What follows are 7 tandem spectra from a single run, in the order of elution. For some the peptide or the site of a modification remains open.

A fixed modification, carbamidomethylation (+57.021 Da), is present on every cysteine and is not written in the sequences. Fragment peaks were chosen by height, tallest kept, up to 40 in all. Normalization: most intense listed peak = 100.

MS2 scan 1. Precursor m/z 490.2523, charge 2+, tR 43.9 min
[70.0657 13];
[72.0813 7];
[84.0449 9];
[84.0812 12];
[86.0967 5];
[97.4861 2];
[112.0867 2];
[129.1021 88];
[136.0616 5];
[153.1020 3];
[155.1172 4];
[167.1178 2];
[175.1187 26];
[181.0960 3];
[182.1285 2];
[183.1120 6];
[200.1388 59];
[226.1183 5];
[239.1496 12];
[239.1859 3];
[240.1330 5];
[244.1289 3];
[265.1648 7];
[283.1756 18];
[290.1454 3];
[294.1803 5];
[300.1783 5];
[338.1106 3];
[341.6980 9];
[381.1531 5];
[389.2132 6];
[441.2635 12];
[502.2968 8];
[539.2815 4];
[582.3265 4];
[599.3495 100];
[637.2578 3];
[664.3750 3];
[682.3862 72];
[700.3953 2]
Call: AKT(ph)PLVDR 99%
Calculated monoisotopic mass: 978.4899 Da
Peak annotations:
mz,ion
70.0657,Imm-P
72.0813,Imm-V
84.0812,Imm-K-NH3
86.0967,Imm-L/I
112.0867,Imm-R-NH3
175.1187,y1
182.1285,b2-H2O
183.1120,b2-NH3
200.1388,b2
283.1756,b3-H3PO4
290.1454,y2
300.1783,y5²⁺
341.6980,y6-H3PO4²⁺
381.1531,b3
389.2132,y3
441.2635,p-H3PO4²⁺
502.2968,y4
582.3265,y5-NH3
599.3495,y5
682.3862,y6-H3PO4

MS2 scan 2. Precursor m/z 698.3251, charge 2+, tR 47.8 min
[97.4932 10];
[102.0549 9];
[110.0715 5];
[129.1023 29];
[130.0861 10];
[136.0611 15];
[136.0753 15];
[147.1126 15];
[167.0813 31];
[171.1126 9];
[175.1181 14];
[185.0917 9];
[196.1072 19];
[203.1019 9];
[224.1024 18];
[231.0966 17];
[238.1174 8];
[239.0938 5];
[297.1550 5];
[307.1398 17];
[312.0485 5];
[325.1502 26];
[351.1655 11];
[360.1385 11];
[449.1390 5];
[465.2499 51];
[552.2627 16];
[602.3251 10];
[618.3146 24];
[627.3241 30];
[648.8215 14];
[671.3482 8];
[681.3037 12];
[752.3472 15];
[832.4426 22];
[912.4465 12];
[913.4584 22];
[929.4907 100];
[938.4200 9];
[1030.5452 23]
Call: TS(ph)PTPPESATTVK 85%; T(ph)SPTPPESATTVK 5%
Calculated monoisotopic mass: 1394.6330 Da
Peak annotations for the leading candidate:
mz,ion
102.0549,Imm-E
129.1023,y1-H2O
130.0861,y1-NH3
147.1126,y1
449.1390,b4-H2O
465.2499,y9²⁺
832.4426,y8
929.4907,y9
1030.5452,y10

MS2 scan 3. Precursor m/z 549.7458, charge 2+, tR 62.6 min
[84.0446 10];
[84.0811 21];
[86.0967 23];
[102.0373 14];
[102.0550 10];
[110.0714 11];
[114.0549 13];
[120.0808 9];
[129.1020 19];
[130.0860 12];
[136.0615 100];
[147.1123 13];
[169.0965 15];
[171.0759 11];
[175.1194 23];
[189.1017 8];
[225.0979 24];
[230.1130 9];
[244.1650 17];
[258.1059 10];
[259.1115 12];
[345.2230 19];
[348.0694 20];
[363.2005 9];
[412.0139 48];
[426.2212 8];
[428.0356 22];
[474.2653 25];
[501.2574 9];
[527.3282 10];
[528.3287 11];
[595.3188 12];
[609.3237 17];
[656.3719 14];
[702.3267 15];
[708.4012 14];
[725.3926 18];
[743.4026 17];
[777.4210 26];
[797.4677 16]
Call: (ac)-AGSSS(ph)LEAVR 90%; (ac)-AGSS(ph)SLEAVR 5%
Calculated monoisotopic mass: 1097.4754 Da
Peak annotations for the leading candidate:
mz,ion
84.0446,Imm-E-H2O
86.0967,Imm-L/I
102.0550,Imm-E
114.0549,b1
171.0759,b2
175.1194,y1
230.1130,a3
258.1059,b3
345.2230,y3
474.2653,y4
656.3719,y6-H3PO4
743.4026,y7-H3PO4

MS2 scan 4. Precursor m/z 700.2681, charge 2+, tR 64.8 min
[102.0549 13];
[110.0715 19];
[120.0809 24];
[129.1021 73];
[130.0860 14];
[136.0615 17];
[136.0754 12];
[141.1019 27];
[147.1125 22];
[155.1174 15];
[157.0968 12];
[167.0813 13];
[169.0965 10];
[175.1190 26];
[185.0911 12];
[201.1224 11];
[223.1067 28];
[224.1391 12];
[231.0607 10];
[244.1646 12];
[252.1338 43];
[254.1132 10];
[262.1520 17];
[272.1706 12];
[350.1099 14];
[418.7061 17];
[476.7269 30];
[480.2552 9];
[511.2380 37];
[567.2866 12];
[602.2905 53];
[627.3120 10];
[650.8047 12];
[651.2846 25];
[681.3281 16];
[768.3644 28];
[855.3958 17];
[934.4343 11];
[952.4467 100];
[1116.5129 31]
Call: S(ph)LS(ph)PSSNSAFSR 99%
Calculated monoisotopic mass: 1398.5218 Da
Peak annotations:
mz,ion
120.0809,Imm-F
157.0968,int. PS-CO
167.0813,int. PS-H2O
175.1190,y1
185.0911,int. PS
262.1520,y2
350.1099,b3-H3PO4
476.7269,y9²⁺
480.2552,y4
511.2380,y10-H3PO4²⁺
567.2866,y5
651.2846,p-H3PO4²⁺
681.3281,y6
768.3644,y7
855.3958,y8
934.4343,y9-H2O
952.4467,y9

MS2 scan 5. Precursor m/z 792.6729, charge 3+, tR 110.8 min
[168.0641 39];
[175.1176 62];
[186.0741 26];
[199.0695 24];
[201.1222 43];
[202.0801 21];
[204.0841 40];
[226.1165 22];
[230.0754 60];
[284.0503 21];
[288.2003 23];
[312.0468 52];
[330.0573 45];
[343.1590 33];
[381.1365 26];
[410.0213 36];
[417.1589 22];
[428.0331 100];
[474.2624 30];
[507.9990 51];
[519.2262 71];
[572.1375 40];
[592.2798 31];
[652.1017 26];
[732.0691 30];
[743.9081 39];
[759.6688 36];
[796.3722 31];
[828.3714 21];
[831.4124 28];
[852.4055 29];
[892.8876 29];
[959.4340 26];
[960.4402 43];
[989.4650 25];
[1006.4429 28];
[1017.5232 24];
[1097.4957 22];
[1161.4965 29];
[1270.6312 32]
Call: NDLQS(ph)PTEHISDYGFGGVM(ox)GR 80%; NDLQSPT(ph)EHISDYGFGGVM(ox)GR 10%; other 10%
Peak annotations for the leading candidate:
mz,ion
175.1176,y1
202.0801,a2
230.0754,b2
343.1590,b3
592.2798,y6
796.3722,y8
959.4340,y9
1097.4957,y11-CH4SO
1161.4965,y11

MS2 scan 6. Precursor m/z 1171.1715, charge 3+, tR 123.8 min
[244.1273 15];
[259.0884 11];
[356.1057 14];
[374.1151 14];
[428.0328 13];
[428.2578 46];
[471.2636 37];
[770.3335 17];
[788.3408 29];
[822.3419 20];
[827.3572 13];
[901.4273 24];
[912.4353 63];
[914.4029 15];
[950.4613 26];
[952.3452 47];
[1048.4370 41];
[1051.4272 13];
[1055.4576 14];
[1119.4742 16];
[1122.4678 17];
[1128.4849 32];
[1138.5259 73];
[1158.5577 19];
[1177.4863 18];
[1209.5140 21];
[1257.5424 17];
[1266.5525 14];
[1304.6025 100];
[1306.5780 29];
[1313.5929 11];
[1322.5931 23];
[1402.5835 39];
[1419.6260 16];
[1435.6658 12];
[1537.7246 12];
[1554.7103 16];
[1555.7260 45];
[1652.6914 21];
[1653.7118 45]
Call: (ac)-MEEDKLLSAVPEEGDATHDPS(ph)PEPEEEPGVR 90%
Calculated monoisotopic mass: 3510.5022 Da
Peak annotations:
mz,ion
244.1273,int. DK
259.0884,int. EE
356.1057,int. EED-H2O
374.1151,int. EED
428.2578,y4
770.3335,b6-H2O
788.3408,b6
901.4273,b7
912.4353,y8
1055.4576,b19²⁺
1128.4849,y21-H3PO4²⁺
1138.5259,y10
1158.5577,b10
1304.6025,y12-H3PO4
1313.5929,y25-H3PO4²⁺
1402.5835,y12
1419.6260,y13-H3PO4

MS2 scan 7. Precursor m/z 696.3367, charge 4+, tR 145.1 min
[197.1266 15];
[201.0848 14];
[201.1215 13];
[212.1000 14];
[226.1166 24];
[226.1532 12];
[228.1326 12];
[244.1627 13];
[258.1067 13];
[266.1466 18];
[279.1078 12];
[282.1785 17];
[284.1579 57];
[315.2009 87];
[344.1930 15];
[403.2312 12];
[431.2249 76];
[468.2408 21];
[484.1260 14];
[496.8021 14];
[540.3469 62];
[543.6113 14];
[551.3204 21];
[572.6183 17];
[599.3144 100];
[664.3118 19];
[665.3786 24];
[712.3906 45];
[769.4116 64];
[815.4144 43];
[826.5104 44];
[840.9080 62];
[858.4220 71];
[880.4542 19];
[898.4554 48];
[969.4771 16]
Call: SPVFPALGEASS(ph)DDDLFQSAKPKPAK 60%; SPVFPALGEAS(ph)SDDDLFQSAKPKPAK 30%; other 10%
Peak annotations for the leading candidate:
mz,ion
197.1266,int. PV
201.0848,int. EA
201.1215,y2-NH3
226.1532,int. KP
258.1067,int. GEA
266.1466,b3-H2O
282.1785,int. PAL
284.1579,b3
315.2009,y3
344.1930,int. PVF
403.2312,a4
431.2249,b4
468.2408,int. PALGE
540.3469,y5
551.3204,y10²⁺
599.3144,b6
665.3786,y12²⁺
712.3906,b7
769.4116,b8
826.5104,y8
858.4220,y16-H3PO4²⁺
880.4542,b9-H2O
898.4554,b9

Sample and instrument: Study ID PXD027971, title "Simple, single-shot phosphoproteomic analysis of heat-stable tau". Species listed for the study: Macaca mulatta and Rattus norvegicus. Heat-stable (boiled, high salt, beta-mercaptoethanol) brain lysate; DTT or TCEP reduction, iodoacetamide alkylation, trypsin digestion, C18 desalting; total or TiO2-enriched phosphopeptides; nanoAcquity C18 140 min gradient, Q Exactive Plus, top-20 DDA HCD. Recorded for this sample: material: dorsolateral prefrontal cortex; time: 25.3 years of age; age group: aged; extract: heat-stable fraction, TiO2 phosphopeptide enrichment. Cleavage enzyme: trypsin.